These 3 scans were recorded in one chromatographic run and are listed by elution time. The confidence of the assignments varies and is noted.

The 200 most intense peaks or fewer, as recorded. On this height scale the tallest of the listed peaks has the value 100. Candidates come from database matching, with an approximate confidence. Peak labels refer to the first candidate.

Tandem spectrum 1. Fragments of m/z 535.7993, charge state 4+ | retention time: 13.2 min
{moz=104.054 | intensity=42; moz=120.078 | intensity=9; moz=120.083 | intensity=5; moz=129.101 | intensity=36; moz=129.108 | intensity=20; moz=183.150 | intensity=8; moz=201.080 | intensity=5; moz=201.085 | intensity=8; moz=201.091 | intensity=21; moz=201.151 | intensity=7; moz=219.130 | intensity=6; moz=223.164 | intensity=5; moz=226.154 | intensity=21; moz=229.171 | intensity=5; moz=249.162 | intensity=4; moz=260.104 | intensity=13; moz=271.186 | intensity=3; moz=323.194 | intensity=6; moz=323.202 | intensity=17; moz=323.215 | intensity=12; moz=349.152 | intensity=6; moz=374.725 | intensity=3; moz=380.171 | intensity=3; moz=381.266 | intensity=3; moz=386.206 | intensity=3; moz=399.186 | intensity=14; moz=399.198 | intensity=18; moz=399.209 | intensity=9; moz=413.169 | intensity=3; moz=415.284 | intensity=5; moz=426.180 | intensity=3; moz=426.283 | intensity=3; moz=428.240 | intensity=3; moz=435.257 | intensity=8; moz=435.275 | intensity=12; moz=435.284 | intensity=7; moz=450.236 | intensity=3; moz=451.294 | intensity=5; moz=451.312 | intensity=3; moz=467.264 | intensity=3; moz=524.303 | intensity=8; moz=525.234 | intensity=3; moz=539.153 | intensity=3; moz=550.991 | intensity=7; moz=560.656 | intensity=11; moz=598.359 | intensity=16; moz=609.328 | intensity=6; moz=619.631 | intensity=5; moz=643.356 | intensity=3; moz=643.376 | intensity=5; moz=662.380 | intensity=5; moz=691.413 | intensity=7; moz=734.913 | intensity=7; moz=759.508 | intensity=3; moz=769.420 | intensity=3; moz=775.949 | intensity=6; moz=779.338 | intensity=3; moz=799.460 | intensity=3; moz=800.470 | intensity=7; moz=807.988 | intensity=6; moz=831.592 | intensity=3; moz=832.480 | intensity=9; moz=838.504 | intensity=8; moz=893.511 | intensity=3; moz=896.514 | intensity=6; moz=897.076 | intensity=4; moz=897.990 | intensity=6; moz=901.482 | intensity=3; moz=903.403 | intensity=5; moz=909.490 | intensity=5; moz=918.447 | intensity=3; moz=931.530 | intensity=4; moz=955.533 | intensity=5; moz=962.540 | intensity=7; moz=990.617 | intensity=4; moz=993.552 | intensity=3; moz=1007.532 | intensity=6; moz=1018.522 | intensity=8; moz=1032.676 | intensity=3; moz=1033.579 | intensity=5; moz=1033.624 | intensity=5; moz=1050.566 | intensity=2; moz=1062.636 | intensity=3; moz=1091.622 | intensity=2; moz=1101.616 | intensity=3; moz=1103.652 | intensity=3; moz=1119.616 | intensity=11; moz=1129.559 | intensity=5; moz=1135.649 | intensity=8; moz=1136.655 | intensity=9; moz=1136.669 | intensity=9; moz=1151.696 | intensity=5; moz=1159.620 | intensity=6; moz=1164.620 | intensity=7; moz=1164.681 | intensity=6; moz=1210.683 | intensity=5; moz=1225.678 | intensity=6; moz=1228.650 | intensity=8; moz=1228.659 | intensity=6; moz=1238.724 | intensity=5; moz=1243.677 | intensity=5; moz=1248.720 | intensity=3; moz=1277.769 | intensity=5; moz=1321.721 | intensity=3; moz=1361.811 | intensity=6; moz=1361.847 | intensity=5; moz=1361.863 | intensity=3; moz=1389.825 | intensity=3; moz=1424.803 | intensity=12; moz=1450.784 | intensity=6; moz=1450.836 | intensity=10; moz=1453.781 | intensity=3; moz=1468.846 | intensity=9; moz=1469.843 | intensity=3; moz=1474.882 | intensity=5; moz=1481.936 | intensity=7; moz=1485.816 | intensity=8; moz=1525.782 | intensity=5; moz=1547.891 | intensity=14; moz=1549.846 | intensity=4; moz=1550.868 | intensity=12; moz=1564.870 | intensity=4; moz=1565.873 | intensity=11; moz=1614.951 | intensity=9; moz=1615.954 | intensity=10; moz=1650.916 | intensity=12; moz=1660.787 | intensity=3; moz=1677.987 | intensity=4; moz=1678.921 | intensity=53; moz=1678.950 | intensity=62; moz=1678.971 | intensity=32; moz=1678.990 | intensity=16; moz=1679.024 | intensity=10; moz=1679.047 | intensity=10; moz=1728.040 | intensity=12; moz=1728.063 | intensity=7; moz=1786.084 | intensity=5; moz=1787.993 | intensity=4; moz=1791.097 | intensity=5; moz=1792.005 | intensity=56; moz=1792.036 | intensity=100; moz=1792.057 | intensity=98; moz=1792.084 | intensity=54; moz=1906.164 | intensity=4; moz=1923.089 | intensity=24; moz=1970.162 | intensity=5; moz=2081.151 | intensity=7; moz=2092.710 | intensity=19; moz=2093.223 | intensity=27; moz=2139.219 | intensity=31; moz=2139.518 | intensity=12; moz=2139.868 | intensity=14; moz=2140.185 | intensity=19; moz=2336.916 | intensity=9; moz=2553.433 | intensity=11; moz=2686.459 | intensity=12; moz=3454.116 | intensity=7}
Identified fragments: 349.152 -> y(3) +MQA | 909.490 -> y(16)^2 | 226.154 -> b(2) +KP | 323.202 -> b(3) +P | 451.294 -> b(4) +K | 1468.846 -> b(13) | 734.913 -> b(13)^2 | 1565.873 -> b(14) +P | 1678.950 -> b(15) +L | 1792.036 -> b(16) +L | 896.514 -> b(16)^2 | 1923.089 -> b(17) +M | 201.085 -> y(2)-NH3 | 1450.784 -> b(13)-H2O | 1547.891 -> b(14)-H2O | 1614.951 -> b(15)-CH4SO | 1728.040 -> b(16)-CH4SO | 2140.185 -> prec | 104.054 -> Imm-M | 1469.843 -> b(13) iso1 | 1615.954 -> b(15)-CH4SO iso1
Candidate peptides:
#1 KPPKPVSKM(+15.99)RMATPLLMQA [45%]
#2 KPPKPVSKMRM(+15.99)ATPLLMQA [45%]
The site of the modification is ambiguous.
Organism: Homo sapiens
Neutral mass: 2139.168 Da

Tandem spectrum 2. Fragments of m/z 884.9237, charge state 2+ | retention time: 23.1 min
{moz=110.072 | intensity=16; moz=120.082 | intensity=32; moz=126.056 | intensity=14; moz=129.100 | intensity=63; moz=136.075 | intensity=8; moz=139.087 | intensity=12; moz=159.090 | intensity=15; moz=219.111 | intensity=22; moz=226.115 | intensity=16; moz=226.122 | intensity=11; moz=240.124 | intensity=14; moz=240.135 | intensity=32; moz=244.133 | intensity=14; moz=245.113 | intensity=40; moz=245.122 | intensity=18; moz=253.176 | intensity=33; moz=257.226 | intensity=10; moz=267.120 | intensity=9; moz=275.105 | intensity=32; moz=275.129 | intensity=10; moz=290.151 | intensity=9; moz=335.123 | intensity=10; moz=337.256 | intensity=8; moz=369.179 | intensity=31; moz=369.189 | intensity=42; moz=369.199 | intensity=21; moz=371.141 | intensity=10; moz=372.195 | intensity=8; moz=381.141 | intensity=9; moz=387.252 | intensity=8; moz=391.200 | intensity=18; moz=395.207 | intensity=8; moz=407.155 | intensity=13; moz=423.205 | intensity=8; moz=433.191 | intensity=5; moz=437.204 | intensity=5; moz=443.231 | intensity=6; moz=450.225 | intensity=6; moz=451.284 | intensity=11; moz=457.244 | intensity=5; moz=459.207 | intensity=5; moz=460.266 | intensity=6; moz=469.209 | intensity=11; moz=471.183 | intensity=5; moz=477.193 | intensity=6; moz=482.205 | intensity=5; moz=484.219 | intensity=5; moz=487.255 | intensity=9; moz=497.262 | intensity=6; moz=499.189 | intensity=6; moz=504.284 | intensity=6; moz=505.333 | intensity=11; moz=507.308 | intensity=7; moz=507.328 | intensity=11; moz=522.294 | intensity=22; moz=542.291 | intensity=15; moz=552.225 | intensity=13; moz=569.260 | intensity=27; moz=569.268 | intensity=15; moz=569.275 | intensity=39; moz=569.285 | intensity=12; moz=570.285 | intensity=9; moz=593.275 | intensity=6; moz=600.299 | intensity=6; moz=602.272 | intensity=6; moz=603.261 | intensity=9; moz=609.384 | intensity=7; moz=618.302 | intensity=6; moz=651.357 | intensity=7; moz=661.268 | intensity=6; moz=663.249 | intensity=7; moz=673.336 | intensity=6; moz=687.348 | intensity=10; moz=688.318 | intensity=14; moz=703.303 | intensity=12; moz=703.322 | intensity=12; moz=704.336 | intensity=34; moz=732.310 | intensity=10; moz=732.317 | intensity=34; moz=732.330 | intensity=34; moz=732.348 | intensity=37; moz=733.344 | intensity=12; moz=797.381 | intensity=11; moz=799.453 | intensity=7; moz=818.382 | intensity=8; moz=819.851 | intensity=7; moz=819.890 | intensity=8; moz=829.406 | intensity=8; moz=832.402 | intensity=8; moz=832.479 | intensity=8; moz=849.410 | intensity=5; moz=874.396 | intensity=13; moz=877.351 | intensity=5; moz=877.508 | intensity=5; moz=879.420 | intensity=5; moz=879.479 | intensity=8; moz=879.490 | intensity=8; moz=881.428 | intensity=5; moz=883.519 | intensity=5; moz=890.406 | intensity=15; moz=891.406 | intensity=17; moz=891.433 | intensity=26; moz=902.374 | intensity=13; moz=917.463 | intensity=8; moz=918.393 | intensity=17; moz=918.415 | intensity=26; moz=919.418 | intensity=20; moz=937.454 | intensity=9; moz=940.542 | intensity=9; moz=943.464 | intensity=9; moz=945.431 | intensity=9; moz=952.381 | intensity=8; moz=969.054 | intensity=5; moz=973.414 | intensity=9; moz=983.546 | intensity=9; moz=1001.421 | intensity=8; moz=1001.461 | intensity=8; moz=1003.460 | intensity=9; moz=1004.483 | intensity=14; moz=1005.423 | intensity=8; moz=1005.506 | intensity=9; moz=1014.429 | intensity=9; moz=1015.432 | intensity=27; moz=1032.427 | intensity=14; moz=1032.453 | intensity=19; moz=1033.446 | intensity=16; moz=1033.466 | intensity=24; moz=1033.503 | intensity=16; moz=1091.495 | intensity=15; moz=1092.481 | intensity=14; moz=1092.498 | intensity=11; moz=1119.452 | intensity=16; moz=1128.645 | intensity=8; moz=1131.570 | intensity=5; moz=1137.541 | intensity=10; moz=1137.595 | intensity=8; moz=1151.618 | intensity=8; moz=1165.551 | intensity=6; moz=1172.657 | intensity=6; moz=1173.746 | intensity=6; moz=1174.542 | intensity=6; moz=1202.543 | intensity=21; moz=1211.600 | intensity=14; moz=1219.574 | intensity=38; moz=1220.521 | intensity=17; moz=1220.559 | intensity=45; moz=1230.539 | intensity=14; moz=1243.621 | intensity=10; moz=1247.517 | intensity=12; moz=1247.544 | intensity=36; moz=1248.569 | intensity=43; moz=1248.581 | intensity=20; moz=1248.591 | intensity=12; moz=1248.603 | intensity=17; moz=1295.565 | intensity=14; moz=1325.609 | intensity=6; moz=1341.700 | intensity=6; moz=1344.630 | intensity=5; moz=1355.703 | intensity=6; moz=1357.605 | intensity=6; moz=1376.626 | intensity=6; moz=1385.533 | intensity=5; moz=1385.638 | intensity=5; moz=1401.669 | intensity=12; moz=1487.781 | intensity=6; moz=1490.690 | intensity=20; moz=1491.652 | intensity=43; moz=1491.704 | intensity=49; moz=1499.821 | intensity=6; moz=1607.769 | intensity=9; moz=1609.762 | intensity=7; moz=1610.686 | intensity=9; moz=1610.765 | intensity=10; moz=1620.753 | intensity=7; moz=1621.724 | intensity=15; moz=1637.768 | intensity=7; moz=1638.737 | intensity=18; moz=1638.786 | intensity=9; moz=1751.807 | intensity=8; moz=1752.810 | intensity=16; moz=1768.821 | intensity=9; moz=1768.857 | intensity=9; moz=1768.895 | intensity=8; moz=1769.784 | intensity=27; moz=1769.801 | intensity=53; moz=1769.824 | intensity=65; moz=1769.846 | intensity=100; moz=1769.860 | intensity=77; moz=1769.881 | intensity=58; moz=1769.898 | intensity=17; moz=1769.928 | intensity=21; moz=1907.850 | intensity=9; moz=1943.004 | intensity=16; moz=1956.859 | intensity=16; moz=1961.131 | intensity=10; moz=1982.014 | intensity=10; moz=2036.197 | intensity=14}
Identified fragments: 522.294 -> y(4) | 369.189 -> b(3) +RPD | 569.268 -> b(5) +AE | 732.330 -> b(6) +Y | 918.415 -> b(7) +W | 1032.453 -> b(8) +N | 1247.544 -> b(10) +SQ | 688.318 -> b(11)^2 +K | 1490.690 -> b(12) +D | 504.284 -> y(4)-H2O | 423.205 -> b(4)-NH3 | 1014.429 -> b(8)-H2O | 1015.432 -> b(8)-NH3 | 1230.539 -> b(10)-NH3 | 1357.605 -> b(11)-H2O | 704.336 -> a(6) | 890.406 -> a(7) | 1768.821 -> prec | 120.082 -> Imm-F | 136.075 -> Imm-Y | 159.090 -> Imm-W | 733.344 -> b(6) iso1 | 919.418 -> b(7) iso1 | 1033.446 -> b(8) iso1 | 1033.466 -> b(8) iso1
Candidate peptides:
#1 RPDAEYWNSQKDFL [99%]
PTMs: none
Formula: C80H113N21O25
Calculated mass: 1767.8216 Da
Precursor error: +6.3 ppm
Cleavages seen: 8 of 13
Organism: Homo sapiens
Neutral mass: 1767.833 Da
Order not shown by the fragments: R1-D3, A4-E5, S9-Q10, F13-L14

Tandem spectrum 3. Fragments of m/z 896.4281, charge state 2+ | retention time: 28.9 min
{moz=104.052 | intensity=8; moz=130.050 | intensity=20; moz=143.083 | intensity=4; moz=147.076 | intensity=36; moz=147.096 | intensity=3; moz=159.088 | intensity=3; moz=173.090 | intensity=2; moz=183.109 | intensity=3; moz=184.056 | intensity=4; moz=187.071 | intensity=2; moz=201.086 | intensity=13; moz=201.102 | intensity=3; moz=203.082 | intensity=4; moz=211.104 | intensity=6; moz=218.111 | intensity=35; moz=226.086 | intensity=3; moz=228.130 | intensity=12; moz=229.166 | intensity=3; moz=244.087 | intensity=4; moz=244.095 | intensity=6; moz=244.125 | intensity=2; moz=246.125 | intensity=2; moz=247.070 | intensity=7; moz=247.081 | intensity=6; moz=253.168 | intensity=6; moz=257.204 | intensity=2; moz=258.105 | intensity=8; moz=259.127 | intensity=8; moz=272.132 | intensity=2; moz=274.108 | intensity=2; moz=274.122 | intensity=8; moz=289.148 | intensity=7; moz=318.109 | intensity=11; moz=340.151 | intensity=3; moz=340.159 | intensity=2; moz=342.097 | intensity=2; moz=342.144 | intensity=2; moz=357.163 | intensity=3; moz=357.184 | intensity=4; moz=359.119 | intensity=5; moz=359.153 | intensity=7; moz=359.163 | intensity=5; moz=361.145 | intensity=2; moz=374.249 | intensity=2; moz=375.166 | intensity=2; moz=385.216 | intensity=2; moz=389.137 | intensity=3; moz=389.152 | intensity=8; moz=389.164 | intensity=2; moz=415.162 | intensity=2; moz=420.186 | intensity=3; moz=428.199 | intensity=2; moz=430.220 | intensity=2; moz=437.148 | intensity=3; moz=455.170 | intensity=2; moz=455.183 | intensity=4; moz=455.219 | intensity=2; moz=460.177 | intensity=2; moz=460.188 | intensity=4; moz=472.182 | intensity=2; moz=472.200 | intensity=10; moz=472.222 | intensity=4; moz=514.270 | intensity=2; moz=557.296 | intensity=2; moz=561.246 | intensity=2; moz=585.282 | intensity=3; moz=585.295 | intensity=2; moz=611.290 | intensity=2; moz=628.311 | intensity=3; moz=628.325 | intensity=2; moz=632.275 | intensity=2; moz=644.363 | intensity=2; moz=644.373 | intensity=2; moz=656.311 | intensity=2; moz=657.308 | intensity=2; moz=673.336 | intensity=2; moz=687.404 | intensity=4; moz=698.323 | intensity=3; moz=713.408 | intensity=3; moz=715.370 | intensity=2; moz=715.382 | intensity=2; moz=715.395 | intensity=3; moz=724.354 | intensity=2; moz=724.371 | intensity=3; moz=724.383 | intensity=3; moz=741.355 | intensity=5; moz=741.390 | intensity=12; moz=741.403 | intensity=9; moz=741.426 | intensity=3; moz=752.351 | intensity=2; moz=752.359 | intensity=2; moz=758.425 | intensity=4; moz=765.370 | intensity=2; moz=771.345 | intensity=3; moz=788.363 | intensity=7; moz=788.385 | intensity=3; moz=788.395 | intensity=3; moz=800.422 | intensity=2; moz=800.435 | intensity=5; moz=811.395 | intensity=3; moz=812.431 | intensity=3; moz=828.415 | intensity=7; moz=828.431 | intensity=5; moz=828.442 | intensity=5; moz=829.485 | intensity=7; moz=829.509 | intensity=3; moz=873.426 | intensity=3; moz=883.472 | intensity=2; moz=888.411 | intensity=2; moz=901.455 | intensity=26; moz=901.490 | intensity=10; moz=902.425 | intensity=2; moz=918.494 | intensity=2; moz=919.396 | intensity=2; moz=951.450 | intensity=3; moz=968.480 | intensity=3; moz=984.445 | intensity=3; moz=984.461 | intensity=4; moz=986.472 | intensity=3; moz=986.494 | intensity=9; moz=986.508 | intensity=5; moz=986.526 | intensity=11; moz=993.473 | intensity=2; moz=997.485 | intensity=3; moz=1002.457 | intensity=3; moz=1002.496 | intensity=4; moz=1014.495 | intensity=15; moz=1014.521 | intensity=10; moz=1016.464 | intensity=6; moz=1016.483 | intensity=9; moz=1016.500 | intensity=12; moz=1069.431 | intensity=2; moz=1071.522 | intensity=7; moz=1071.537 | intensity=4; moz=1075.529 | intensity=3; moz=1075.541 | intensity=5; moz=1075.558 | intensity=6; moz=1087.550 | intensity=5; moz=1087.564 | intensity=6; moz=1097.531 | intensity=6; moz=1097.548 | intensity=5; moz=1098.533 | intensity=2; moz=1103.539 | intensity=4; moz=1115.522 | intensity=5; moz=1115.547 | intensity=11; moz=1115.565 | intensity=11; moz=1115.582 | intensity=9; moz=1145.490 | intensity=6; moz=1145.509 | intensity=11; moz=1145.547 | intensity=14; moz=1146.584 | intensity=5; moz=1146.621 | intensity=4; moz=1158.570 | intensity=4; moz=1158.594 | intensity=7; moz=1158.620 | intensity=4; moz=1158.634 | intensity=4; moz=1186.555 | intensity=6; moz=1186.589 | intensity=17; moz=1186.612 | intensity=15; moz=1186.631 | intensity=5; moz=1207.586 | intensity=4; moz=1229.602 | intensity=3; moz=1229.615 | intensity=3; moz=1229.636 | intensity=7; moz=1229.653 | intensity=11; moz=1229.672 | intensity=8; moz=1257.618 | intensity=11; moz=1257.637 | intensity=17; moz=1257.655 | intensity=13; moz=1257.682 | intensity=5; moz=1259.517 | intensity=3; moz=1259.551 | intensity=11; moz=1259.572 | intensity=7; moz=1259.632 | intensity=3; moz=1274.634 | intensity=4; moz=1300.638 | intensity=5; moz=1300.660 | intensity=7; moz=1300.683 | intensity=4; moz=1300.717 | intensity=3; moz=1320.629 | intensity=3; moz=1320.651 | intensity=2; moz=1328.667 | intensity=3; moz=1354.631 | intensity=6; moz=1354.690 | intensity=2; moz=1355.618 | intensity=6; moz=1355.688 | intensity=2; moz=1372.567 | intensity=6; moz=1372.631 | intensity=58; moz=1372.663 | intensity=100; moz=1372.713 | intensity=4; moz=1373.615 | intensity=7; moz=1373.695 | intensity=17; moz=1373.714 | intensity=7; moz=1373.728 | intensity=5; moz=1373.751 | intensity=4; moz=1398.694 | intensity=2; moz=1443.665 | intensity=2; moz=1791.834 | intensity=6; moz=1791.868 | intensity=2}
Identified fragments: 147.076 -> y(1) +Q | 218.111 -> y(2) +A | 289.148 -> y(3) +A | 420.186 -> y(4) +M | 1207.586 -> y(11) | 1320.629 -> y(12) +L | 228.130 -> b(2) +LN | 357.184 -> b(3) +E | 472.200 -> b(4) +D | 585.282 -> b(5) +L | 741.390 -> b(6) +R | 828.415 -> b(7) +S | 1014.495 -> b(8) +W | 1115.547 -> b(9) +T | 1186.589 -> b(10) +A | 1257.618 -> b(11) +A | 1372.663 -> b(12) +D | 752.351 -> b(13)^2 +M | 130.050 -> y(1)-NH3 | 201.086 -> y(2)-NH3 | 272.132 -> y(3)-NH3 | 211.104 -> b(2)-NH3 | 340.151 -> b(3)-NH3 | 455.183 -> b(4)-NH3 | 724.354 -> b(6)-NH3 | 811.395 -> b(7)-NH3 | 997.485 -> b(8)-NH3 | 1097.531 -> b(9)-H2O | 1354.631 -> b(12)-H2O | 1355.618 -> b(12)-NH3 | 557.296 -> a(5) | 800.422 -> a(7) | 986.508 -> a(8) | 1087.550 -> a(9) | 1158.594 -> a(10) | 1229.615 -> a(11) | 1791.834 -> prec | 244.125 -> internal-TAA | 258.105 -> internal-AAD | 274.122 -> internal-MAA | 318.109 -> internal-ADM | 359.119 -> internal-NED | 359.153 -> internal-TAAD | 375.166 -> internal-SWT | 385.216 -> internal-DLR | 389.152 -> internal-AADM | 430.220 -> internal-RSW | 104.052 -> Imm-M | 1098.533 -> b(9)-H2O iso1
Candidate peptides:
#1 LNEDLRSWTAADMAAQ [99%]
PTMs: none
Formula: C75H118N22O27S
Calculated mass: 1790.8257 Da
Precursor error: +8.9 ppm
Cleavages seen: 14 of 15
Neutral mass: 1790.842 Da
Order not shown by the fragments: L1-N2

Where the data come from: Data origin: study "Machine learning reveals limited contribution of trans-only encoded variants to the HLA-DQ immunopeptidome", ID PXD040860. In terms of species, the sample is from Homo sapiens. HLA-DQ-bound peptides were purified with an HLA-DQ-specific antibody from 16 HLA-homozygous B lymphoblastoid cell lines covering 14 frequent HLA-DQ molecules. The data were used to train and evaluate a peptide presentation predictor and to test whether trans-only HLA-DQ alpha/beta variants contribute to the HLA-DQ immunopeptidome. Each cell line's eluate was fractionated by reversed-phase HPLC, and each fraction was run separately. Recorded for this sample: run type: fraction series; strain: IHW09100; material: HLA-homozygous B lymphoblastoid cells; medium: RPMI with 15% fetal bovine serum and sodium pyruvate; extract: HLA-DQ-bound peptides (SPVL3 antibody affinity eluate); fraction: RP-HPLC fraction 22. The analysis was done without digesting the sample with a protease. The instrument in this experiment was TripleTOF 5600.